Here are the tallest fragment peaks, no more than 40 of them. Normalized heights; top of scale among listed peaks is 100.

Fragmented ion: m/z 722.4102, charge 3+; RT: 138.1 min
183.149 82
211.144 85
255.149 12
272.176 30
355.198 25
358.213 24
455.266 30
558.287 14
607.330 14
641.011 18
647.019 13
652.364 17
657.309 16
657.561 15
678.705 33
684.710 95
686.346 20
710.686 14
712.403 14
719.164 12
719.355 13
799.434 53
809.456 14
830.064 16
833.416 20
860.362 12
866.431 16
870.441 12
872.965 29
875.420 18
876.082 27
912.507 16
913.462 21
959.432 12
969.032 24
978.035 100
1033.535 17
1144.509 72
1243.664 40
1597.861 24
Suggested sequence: IPPLFPQ(+0.98)KPLSLFQTSHTL [very likely, 90%]
Mods: deamidation on Q7 | Formula: C104H161N23O27 | Theoretical neutral mass: 2164.1932 Da | Error: +7.2 ppm | Order not fixed by the main ion series: P3-L4, P6-K8, P9-L10, S11-L12, T15-L19
Peak identities:
  183.149 a2
  211.144 b2
  355.198 internal PQ(+0.98)K
  358.213 internal PLF
  455.266 internal PPLF
  558.287 y5
  652.364 y17³⁺
  684.710 y18³⁺
  686.346 y6
  712.403 internal PLFPQ(+0.98)K
  799.434 y14²⁺
  833.416 y7
  872.965 y15²⁺
  969.032 y17-H2O²⁺
  978.035 y17²⁺
  1033.535 y9
  1243.664 y11
  1597.861 y14

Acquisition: Material from Homo sapiens was analysed. The sample: run type: fraction series; material: cell lysate tryptic digest; method: 2D SCX-RP UHPLC-MS/MS, long gradients; fraction: SCX 500 mM salt step. Fragmentation mode: HCD.